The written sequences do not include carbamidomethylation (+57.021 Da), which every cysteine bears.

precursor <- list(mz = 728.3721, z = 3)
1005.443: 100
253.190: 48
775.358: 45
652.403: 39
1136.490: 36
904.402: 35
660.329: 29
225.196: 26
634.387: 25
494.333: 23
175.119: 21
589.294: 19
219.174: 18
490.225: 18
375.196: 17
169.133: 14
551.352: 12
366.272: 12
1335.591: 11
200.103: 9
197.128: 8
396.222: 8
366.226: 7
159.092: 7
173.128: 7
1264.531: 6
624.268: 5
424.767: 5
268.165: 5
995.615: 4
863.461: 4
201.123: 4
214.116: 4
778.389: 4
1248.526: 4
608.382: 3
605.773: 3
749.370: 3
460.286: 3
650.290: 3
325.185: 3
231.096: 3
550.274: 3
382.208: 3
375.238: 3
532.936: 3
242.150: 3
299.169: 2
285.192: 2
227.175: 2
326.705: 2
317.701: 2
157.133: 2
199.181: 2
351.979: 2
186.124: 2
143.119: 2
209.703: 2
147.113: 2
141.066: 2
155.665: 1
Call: [Delta:H(2)C(2)]-ILLQGTPVAQMTEDAVDAER [high]
Mods: an acetaldehyde adduct on the N-terminus; Theoretical neutral mass: 2182.0940 Da; Precursor error: +0.2 ppm; Share of listed intensity explained: 83%; Cleavages seen: 16 of 19; Protein's organism: Homo sapiens; Residues the ladder does not order: I1-L2, P7-V8, A18-E19
Marked peaks: 175.119 is y1+ +R, 375.196 is y3+ +AE, 490.225 is y4+ +D, 589.294 is y5+ +V, 660.329 is y6+ +A, 775.358 is y7+ +D, 904.402 is y8+ +E, 1005.443 is y9+ +T, 1136.490 is y10+ +M, 1264.531 is y11+ +Q, 1335.591 is y12+ +A, 253.190 is b2+ +[Delta:H(2)C(2)]-IL, 366.272 is b3+ +L, 494.333 is b4+ +Q, 551.352 is b5+ +G, 652.403 is b6+ +T, 624.268 is y11-NH3++, 634.387 is b6-H2O+, 225.196 is a2+, 169.133 is internal PV-CO, 197.128 is internal PV, 199.181 is internal LL-CO, 200.103 is internal AQ, 227.175 is internal LL, 231.096 is internal TE, 242.150 is internal LQ, 268.165 is internal PVA, 299.169 is internal LQG, 396.222 is internal PVAQ

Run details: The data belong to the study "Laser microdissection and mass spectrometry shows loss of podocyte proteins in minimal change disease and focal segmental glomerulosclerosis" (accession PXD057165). Organism of origin: Homo sapiens. Conditions of this sample: material: kidney glomeruli (laser-microdissected, FFPE biopsy); clinical group: membranous nephropathy. Digested with trypsin. Analysis was carried out on Q Exactive.